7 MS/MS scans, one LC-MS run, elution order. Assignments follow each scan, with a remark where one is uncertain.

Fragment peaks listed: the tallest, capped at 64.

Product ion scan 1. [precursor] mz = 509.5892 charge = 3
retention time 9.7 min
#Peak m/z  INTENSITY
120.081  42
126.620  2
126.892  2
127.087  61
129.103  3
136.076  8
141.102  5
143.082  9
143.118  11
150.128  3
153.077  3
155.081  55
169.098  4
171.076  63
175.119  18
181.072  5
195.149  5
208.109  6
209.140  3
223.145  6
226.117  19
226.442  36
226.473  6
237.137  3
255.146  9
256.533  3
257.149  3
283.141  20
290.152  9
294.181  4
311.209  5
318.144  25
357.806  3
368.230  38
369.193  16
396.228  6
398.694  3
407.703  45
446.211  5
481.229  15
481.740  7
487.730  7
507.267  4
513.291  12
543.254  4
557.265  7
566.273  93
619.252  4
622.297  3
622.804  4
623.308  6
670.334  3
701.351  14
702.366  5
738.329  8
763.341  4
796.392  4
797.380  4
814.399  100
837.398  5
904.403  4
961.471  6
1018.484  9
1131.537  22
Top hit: GPAGIP(ox)GFP(ox)GM(ox)KGHR, 0.60; alternatively GPAGIP(ox)GFP(ox)GMKGH(ox)R, 0.10
These differ only in where the modification sits.
Neutral mass: 1525.746 Da
Peak labels, assuming the first: 120.081 is immonium F, 127.087 is a2, 141.102 is internal PA-CO, 143.082 is internal P(ox)G-CO, 155.081 is b2, 169.098 is internal PA, 171.076 is internal P(ox)G, 175.119 is y1, 208.109 is b3-H2O, 226.117 is b3, 255.146 is a4, 283.141 is b4, 318.144 is internal P(ox)GF, 368.230 is a5, 369.193 is y3, 396.228 is b5, 407.703 is y7++, 481.229 is y8++, 566.273 is y10++, 622.804 is y11++, 701.351 is y6, 797.380 is y7-NH3, 814.399 is y7, 961.471 is y8, 1018.484 is y9, 1131.537 is y10

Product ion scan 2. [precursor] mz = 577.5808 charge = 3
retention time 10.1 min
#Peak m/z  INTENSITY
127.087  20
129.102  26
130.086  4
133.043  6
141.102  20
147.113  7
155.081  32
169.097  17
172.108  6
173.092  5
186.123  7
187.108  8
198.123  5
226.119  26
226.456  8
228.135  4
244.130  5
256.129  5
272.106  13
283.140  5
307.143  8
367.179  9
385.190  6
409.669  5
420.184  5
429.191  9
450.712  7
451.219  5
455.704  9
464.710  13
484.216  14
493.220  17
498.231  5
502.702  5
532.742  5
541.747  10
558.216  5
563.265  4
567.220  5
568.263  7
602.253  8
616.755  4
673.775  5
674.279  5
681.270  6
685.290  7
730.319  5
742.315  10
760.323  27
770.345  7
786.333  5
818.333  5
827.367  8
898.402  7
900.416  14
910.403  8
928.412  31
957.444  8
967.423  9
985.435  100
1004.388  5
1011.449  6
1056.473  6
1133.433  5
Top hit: C(pyrocam)KLNVEGEHC(cam)DVC(cam)K, 0.40
Neutral mass: 1729.721 Da
Peak labels: 129.102 is y1-H2O, 130.086 is y1-NH3, 133.043 is immonium C(cam), 147.113 is y1, 272.106 is b2, 307.143 is y2, 367.179 is b3-H2O, 385.190 is b3, 409.669 is y6++, 502.702 is y8++, 558.216 is y9-H2O++, 567.220 is y9++, 616.755 is y10++, 673.775 is y11++, 674.279 is y11++ M+1, 681.270 is y5, 730.319 is y12++, 818.333 is y6, 1004.388 is y8, 1133.433 is y9

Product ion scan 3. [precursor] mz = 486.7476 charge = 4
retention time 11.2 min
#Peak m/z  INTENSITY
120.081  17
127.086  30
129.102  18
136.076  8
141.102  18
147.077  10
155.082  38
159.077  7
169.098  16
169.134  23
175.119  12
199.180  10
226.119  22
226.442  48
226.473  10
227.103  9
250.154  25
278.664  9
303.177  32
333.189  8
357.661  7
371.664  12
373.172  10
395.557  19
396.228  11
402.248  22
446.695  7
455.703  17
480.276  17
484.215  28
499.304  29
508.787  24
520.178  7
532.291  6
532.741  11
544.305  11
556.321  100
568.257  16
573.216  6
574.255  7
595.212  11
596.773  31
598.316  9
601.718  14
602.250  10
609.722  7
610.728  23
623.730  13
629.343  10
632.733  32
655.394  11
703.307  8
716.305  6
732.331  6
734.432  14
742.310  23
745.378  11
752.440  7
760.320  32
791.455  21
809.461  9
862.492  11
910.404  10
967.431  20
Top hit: unassigned
Neutral mass: 1942.961 Da

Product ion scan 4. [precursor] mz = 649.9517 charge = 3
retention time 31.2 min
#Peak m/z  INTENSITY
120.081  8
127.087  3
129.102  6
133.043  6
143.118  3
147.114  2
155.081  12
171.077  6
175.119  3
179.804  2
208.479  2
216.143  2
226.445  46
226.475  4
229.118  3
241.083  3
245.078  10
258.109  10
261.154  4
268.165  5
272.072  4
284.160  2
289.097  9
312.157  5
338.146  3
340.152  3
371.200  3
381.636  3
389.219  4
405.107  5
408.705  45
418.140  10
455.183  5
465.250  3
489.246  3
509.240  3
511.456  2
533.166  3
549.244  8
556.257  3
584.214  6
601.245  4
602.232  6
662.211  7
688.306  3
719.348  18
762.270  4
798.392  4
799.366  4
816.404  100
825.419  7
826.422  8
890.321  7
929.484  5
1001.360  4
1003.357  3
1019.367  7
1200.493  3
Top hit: EDIDEC(cam)QELPGLC(cam)QGGK, 0.99
Monoisotopic mass: 1946.8350 Da | Neutral mass: 1946.833 Da | Specificity: one end was not made by the enzyme
Peak labels: 127.087 is internal PG-CO, 129.102 is y1-H2O, 133.043 is immonium C(cam), 147.114 is y1, 155.081 is internal PG, 229.118 is internal DI, 245.078 is b2, 258.109 is internal QE, 261.154 is y3, 268.165 is internal LPG, 289.097 is internal C(cam)Q, 340.152 is b3-H2O, 389.219 is y4, 405.107 is internal DEC(cam), 408.705 is y8++, 418.140 is internal EC(cam)Q, 455.183 is b4-H2O, 465.250 is y9++, 533.166 is internal DEC(cam)Q, 549.244 is y5, 556.257 is internal PGLC(cam)Q, 584.214 is b5-H2O, 602.232 is b5, 719.348 is y7, 762.270 is b6, 799.366 is y8-NH3, 816.404 is y8, 890.321 is b7, 929.484 is y9, 1001.360 is b8-H2O, 1019.367 is b8

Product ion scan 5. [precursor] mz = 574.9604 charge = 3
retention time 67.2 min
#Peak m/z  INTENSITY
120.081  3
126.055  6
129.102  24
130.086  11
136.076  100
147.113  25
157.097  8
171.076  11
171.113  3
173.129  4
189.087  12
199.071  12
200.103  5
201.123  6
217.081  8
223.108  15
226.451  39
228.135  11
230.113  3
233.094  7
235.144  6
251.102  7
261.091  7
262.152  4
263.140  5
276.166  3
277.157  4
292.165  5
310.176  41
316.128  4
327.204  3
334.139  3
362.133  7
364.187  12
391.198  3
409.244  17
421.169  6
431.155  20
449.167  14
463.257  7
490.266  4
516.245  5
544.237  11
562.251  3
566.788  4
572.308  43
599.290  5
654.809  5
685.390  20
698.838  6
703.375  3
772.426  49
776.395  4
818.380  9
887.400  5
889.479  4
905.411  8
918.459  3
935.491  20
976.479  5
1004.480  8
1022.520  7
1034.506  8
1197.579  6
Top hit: (carb)-IAVAQYSDDVKVESR, 0.70
Neutral mass: 1721.859 Da
Peak labels: 129.102 is a1, 136.076 is immonium Y, 157.097 is b1, 228.135 is b2, 262.152 is y2, 327.204 is b3, 391.198 is y3, 490.266 is y4, 599.290 is y10++, 654.809 is y11-NH3++, 698.838 is y12++, 776.395 is b7, 1034.506 is y9, 1197.579 is y10

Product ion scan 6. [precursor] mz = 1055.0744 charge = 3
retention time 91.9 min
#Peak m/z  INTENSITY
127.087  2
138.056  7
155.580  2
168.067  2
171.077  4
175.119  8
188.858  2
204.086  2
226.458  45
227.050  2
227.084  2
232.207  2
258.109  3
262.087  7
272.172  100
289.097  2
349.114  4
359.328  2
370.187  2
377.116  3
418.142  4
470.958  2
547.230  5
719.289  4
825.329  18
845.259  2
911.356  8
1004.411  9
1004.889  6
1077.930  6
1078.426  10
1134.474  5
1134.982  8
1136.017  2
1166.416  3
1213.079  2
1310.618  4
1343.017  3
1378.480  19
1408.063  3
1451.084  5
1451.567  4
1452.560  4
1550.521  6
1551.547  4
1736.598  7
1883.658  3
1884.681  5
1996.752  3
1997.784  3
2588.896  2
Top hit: TC(cam)SEC(cam)QELFWGDPDVEC(cam)RAC(cam)DC(cam)DPR via the M+1 peak, 0.95
Monoisotopic mass: 3161.2042 Da | Neutral mass: 3162.201 Da (M+1 peak)
Peak labels: 175.119 is y1, 258.109 is internal QE, 262.087 is b2, 272.172 is y2, 289.097 is internal C(cam)Q, 349.114 is b3, 377.116 is internal C(cam)SE, 418.142 is internal EC(cam)Q, 547.230 is y4, 719.289 is y11++, 825.329 is y13++, 911.356 is y15++, 1077.930 is y17++, 1078.426 is y17++ M+1, 1134.474 is y18++, 1134.982 is y18++ M+1, 1451.084 is y23++

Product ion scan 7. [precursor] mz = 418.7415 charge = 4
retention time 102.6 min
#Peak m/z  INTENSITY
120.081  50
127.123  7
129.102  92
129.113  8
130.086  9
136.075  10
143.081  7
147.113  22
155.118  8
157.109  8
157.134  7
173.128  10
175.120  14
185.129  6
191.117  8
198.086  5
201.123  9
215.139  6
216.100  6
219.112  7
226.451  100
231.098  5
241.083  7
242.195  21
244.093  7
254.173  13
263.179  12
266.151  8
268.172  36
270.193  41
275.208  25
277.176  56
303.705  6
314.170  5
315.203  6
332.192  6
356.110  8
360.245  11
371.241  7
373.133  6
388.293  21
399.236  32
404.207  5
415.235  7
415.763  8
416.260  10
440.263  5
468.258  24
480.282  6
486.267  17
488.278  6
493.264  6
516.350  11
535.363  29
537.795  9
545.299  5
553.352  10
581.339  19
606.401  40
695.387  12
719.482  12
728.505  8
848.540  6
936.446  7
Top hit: RIESLNEE(-h2o)IAFLKK, 0.35; alternatively RIES(-h2o)LNEEIAFLKK, 0.20; alternatively RIESLNE(-h2o)EIAFLKK, 0.15
These differ only in where the modification sits.
Neutral mass: 1670.937 Da
Peak labels, assuming the first: 120.081 is immonium F, 129.102 is y1-H2O, 129.113 is a1, 130.086 is y1-NH3, 147.113 is y1, 157.134 is internal IA-CO, 173.128 is internal SL-CO, 185.129 is internal IA, 191.117 is b3-H2O++, 201.123 is internal SL, 216.100 is internal NE-CO, 219.112 is internal AF, 241.083 is internal EE(-h2o), 242.195 is a2, 244.093 is internal NE, 270.193 is b2, 275.208 is y2, 303.705 is y5++, 360.245 is y6++, 371.241 is a3, 388.293 is y3, 399.236 is b3, 415.763 is y7++, 468.258 is y12+++, 480.282 is y8++, 486.267 is b4, 535.363 is y4, 581.339 is b5-H2O, 606.401 is y5, 695.387 is b6-H2O, 719.482 is y6, 936.446 is b8-NH3

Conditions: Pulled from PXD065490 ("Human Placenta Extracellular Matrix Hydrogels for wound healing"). Species sampled: Homo sapiens. Experimental condition: material: decellularized placental extracellular matrix. Proteolysis: trypsin. The spectra were recorded on Orbitrap Exploris 480.